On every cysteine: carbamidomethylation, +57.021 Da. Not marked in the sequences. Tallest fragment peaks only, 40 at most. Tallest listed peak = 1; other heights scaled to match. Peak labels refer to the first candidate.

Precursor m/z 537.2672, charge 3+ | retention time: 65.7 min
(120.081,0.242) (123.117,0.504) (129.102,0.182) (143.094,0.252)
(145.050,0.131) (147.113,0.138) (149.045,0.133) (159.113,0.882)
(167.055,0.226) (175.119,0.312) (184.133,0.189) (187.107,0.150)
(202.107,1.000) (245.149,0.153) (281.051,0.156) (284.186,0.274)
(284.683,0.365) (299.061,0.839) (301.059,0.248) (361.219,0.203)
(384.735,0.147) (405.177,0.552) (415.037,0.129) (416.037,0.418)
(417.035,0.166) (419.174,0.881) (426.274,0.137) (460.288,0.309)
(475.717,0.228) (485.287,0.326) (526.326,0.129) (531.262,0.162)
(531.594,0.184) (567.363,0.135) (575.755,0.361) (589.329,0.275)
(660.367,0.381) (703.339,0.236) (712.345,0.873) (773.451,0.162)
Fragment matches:
y1+ +R 175.119
y3+ +VS 361.219
y4+ +V 460.288
y5+ +E 589.329
y6+ +A 660.367
y7+ +L 773.451
y13++ 712.345
b2+ +SV 187.107
y13-H2O++ 703.339
a2+ 159.113
precursor-H2O+++ 531.262
precursor-NH3+++ 531.594
Leading candidate: SVGLANQELAEVVSR with a calcium ion in place of two protons (+37.947 Da) (unlocalised)
Confidence: 0.90
Also possible: none in contention

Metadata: The sample was taken from Mus musculus. Jejunum enterocyte lysates (Triton X-100/NP40); lactose-agarose pull-down with on-bead trypsin/LysC digestion, or Gal3-His Ni-NTA pull-down, SDS-PAGE band, in-gel digestion, StageTip desalting; nanoLC-MS/MS on Q Exactive HF-X or Orbitrap Fusion. The sample: strain: C57BL/6; material: jejunum enterocytes. For digestion, trypsin was used. Spectra were acquired by HCD fragmentation.